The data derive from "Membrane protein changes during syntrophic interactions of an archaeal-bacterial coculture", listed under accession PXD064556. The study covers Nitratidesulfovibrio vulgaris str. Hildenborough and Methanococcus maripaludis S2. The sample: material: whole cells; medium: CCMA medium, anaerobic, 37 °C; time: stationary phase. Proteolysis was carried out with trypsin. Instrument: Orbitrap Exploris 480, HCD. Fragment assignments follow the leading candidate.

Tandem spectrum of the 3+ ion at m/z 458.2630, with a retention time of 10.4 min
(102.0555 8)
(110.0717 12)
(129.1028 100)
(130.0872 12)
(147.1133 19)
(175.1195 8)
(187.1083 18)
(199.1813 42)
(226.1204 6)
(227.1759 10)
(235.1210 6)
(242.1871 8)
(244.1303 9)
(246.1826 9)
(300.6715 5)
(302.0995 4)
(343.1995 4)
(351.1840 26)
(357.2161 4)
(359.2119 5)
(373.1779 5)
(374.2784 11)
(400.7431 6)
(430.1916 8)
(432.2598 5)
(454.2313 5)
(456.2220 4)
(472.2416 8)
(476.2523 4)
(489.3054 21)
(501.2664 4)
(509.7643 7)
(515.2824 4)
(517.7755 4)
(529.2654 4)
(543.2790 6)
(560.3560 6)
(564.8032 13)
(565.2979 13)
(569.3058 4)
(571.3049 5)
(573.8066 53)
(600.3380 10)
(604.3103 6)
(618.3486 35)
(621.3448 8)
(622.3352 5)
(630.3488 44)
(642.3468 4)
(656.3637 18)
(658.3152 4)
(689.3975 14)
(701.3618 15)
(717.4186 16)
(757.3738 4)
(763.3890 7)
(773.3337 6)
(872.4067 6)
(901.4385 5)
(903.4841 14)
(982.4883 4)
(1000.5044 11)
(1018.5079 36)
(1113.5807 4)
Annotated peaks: 102.0555 = imm. E | 129.1028 = y1-H2O | 130.0872 = y1-NH3 | 147.1133 = y1 | 199.1813 = a2 | 227.1759 = b2 | 242.1871 = int. LK | 244.1303 = int. KD | 246.1826 = y2 | 300.6715 = y5-H2O^2+ | 302.0995 = int. DGE | 343.1995 = int. DKV | 357.2161 = int. LKD | 359.2119 = y6^2+ | 374.2784 = y3 | 472.2416 = int. VEDK | 489.3054 = y4 | 564.8032 = y10-H2O^2+ | 565.2979 = y10-NH3^2+ | 573.8066 = y10^2+ | 600.3380 = y5-H2O | 618.3486 = y5 | 621.3448 = y11-H2O^2+ | 630.3488 = y11^2+ | 656.3637 = b6 | 717.4186 = y6 | 903.4841 = y8 | 1000.5044 = y9-H2O | 1018.5079 = y9
Peptide call: ILKDGEVEDKVK (confidence 99%)
Mods: none; Molecular formula: C60H105N15O21; Error: +4.5 ppm; Explained intensity: 70%; Cleavages seen: 10 of 11; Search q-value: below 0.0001; Species: Methanococcus maripaludis; Precursor neutral mass: 1371.767 Da; Order taken from the database: G5-E6